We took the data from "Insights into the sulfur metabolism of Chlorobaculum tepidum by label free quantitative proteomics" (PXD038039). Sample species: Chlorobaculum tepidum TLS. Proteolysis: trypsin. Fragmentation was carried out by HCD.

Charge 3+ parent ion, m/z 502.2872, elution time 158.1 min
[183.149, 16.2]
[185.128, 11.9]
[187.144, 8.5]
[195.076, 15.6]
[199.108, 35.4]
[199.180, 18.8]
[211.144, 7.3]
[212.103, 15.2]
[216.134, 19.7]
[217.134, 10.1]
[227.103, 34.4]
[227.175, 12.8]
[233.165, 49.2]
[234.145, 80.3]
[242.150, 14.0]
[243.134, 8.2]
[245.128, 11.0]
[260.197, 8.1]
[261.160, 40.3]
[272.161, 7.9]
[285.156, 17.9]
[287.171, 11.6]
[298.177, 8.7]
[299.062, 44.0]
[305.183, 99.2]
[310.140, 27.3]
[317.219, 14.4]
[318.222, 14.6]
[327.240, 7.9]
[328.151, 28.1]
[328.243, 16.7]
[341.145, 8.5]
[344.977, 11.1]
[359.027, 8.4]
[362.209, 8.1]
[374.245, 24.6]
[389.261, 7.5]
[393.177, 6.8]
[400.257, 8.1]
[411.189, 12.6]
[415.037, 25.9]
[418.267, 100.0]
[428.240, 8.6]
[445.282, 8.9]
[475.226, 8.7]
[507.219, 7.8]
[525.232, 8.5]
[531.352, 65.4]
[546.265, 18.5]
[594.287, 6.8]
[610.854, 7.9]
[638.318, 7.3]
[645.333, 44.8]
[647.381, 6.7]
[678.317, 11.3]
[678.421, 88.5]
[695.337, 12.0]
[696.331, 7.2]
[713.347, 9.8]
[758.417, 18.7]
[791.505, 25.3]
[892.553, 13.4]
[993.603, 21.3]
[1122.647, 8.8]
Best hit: GLNPETTLFIIASK as its M+1 isotope 90%
Bond coverage: 10 of 13
Residues the ladder does not order: G1-N3, S13-K14
Peaks accounted for:
185.128	internal IA
199.108	internal PE-CO
199.180	internal II-CO
212.103	internal NP
216.134	y2-H2O
227.103	internal PE
227.175	internal II
233.165	internal LF-CO
234.145	y2
261.160	internal LF
272.161	internal IAS
285.156	b3
287.171	y3-H2O
305.183	y3
310.140	internal PET-H2O
328.151	internal PET
341.145	internal NPE
362.209	internal TLF
374.245	internal LFI
400.257	y4-H2O
418.267	y4
445.282	internal FIIA
531.352	y5
594.287	b6-H2O
678.421	y6
695.337	b7-H2O
713.347	b7
791.505	y7
892.553	y8
993.603	y9
1122.647	y10